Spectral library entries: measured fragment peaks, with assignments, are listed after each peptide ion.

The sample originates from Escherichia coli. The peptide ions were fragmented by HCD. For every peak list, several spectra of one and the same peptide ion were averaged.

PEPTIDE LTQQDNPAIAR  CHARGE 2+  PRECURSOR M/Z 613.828
86.097 79 immonium L/I
101.071 72 immonium Q
110.072 16
119.081 18
124.427 13
124.448 21
124.460 21
124.472 29
124.477 21
124.482 25
124.487 35
124.497 42
124.508 43
124.518 30
129.066 13
142.122 21
146.092 10
152.107 14
175.119 43 y1
187.144 45 a2
197.128 27 b2-H2O
212.103 14 internal-NP
215.139 23 b2
230.113 32 internal-TQ
240.097 35
246.156 70 y2
257.124 13 internal-QQ
301.785 33
325.186 22 b3-H2O
359.239 25 y3
430.277 12 y4
497.755 20 y9-H2O 2+
527.329 100 y5
641.372 65 y6
756.398 73 y7
796.466 10
867.431 12 y8-NH3
884.457 85 y8
995.489 19 y9-NH3
1012.515 30 y9
ID confidence: 0.99

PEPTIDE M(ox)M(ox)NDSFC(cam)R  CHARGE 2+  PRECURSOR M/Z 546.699
102.055 21
110.072 19
129.102 54
130.087 20
134.994 15
136.076 17
147.113 22
167.082 14
171.113 32
175.120 50 y1
187.072 15
197.129 22
201.124 15
203.085 18
210.026 15
214.054 14
214.155 17
231.080 17 b2-CH4SO
232.141 26
335.149 21 y2
473.248 70
482.219 19 y3
482.701 22
514.700 17 precursor-CH4SO 2+
528.773 23
529.258 59
537.778 27
538.273 22
569.250 32 y4
574.297 29
575.297 46
664.365 29
684.274 27 y5
734.329 16
735.328 27
791.347 40
792.348 100
798.318 54 y6
834.359 15
892.453 17
ID confidence: 0.99

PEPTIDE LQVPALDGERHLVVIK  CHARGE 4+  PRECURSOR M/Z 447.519
129.103 47 y1-H2O
130.087 25 y1-NH3
131.119 30
136.077 15
141.103 20
147.114 41 y1
157.134 11
167.056 11
169.098 21
169.134 11
175.120 11
183.114 20
185.166 16
197.130 11
200.141 20
201.125 11
217.135 14
225.125 16 b2-NH3
226.120 12
229.156 13
242.151 60 b2
260.198 22 y2
339.205 11
341.220 14 b3
343.018 13
359.031 18
359.267 11 y3
361.029 92
374.174 100
438.274 20 b4
482.955 46 y13 3+
495.264 23
525.828 17 y9 2+
544.799 34
566.372 15
583.342 16 y10 2+
594.334 25
639.884 23 y11 2+
675.402 32 y12 2+
723.930 32 y13 2+
ID confidence: 0.99

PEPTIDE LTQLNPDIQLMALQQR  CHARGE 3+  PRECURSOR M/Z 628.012
101.072 28 immonium Q
104.053 17 immonium M
120.081 25
129.102 20
136.076 14
169.134 9
175.119 28 y1
187.144 11 a2
197.129 14 b2-H2O
212.103 10 internal-NP
213.087 32 internal-PD
228.134 9 internal-LN
230.113 9 internal-TQ
233.165 29
261.160 11
272.172 27
302.564 9
303.178 13 y2
325.187 22 b3-H2O
326.171 12 b3-NH3
343.197 25 b3
431.236 29 y3
454.229 21 internal-PDIQ
456.281 12 b4
472.251 23
544.320 47 y4
553.297 9 b5-NH3
570.324 33 b5
615.357 93 y5
684.404 11
746.397 100 y6
782.403 25 b7
799.430 16
859.481 66 y7
895.487 9 b8
941.493 11
970.514 10 y8-NH3
987.540 24 y8
1023.545 13 b9
1201.645 15
ID confidence: 0.99

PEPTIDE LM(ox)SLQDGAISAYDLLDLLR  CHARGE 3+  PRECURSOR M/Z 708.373
169.133 14
175.119 20 y1
183.113 18
183.149 32
211.144 23
212.103 14
213.124 25
215.139 32
217.135 14
227.103 14
229.155 69
230.113 20
244.129 39
245.112 19
308.139 15
325.188 17
326.208 14
337.224 14
344.182 17
353.183 18
401.287 23 y3
410.203 23
467.224 19
516.314 35 y4
600.644 23
629.398 36 y5
632.998 100
742.482 35 y6
761.350 15 b7
795.399 35
832.385 28 b8
851.935 25
857.508 41 y7
865.380 16
900.465 93
926.978 21
948.994 31
1020.571 44 y8
1091.616 25 y9
1178.644 39 y10
ID confidence: 0.99

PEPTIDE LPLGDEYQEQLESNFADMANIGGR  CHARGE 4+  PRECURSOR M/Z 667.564
120.079 58 immonium F
129.064 13
136.074 29 immonium Y
175.117 22 y1
178.306 48
178.326 50
187.070 9 internal-AD
240.096 21
241.079 15
243.132 20 internal-LE
289.159 78 y3
334.137 16 internal-FAD
338.180 15
349.710 14
383.190 17 internal-PLGD
402.242 32 y4
516.283 100 y5
523.742 15
587.318 78 y6
625.314 26 b6
698.414 28
718.360 44 y7
740.362 23
788.371 39 b7
805.403 24
833.384 80 y8
855.386 43
882.404 24
887.381 17
904.419 60 y9
916.429 61 b8
1045.471 28 b9
1173.528 49 b10
1252.555 13 y12
ID confidence: 0.98